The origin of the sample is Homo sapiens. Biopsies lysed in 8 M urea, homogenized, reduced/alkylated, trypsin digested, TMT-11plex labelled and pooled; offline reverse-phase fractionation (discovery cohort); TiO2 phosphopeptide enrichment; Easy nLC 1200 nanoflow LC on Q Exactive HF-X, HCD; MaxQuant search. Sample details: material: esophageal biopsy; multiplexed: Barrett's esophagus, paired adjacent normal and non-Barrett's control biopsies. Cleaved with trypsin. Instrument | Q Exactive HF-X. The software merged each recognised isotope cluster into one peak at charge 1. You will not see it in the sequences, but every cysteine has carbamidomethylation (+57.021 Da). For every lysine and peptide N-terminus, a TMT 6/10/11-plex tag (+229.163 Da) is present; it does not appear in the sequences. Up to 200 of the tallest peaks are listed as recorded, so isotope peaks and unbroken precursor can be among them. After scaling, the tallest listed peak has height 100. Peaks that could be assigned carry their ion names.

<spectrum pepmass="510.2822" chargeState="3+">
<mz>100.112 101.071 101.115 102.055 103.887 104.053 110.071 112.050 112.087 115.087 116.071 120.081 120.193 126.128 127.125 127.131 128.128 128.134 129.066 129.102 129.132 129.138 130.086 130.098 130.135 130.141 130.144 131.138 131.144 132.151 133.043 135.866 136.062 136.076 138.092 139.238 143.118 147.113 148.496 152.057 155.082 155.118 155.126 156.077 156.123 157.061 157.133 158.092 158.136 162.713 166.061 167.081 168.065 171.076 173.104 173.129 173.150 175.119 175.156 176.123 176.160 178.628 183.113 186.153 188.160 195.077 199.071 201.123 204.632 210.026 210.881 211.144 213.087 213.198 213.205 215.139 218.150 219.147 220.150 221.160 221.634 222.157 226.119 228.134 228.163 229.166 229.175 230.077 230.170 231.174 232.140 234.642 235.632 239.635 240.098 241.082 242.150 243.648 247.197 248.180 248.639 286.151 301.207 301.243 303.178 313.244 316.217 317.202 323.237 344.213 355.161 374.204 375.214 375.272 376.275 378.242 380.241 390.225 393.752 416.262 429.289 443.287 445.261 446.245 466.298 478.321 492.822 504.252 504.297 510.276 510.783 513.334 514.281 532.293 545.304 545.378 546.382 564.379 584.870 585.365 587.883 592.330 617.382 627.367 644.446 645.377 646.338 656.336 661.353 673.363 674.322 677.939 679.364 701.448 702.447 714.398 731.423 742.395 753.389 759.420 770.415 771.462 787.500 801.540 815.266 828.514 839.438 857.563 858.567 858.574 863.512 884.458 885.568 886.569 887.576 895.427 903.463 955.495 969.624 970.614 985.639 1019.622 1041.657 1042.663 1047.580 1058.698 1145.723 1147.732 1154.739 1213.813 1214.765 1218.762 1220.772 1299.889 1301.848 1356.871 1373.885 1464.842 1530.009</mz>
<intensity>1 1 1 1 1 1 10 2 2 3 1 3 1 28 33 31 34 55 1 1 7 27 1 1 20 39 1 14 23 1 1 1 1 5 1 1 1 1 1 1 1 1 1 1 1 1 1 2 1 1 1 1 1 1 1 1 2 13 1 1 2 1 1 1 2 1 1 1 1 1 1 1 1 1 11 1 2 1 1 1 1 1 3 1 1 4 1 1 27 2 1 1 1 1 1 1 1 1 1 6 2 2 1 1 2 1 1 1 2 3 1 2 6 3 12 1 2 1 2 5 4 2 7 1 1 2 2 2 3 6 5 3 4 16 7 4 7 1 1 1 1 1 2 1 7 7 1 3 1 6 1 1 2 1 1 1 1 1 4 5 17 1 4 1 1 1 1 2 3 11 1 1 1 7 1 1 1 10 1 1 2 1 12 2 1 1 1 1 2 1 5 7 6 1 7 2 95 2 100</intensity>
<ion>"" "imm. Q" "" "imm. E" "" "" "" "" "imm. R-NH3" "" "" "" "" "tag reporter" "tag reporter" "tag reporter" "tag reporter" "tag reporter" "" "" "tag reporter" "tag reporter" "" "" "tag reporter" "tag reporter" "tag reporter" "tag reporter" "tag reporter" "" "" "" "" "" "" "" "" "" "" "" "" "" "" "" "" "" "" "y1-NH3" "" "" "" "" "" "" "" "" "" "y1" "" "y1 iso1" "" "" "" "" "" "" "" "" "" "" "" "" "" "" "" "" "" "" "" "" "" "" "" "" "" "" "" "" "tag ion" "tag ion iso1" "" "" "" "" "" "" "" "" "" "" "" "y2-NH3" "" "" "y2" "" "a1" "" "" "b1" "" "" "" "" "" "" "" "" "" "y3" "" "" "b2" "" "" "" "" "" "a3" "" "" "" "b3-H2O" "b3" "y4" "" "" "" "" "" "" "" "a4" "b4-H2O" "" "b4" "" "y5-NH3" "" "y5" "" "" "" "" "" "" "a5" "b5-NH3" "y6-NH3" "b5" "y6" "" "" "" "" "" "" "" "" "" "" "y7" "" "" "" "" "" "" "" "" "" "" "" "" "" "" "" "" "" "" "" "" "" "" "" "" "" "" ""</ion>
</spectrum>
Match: NTSLNPQELQR
Conf.: 99%
Explained intensity: 49%
Bond coverage: 10 of 10
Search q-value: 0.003
Protein match: RanBP-type and C3HC4-type zinc finger-containing protein 1 (RBCK1, Q9BYM8)
Residues: 135-145
Precursor neutral mass: 1527.825 Da
Order not fixed by the main ion series: none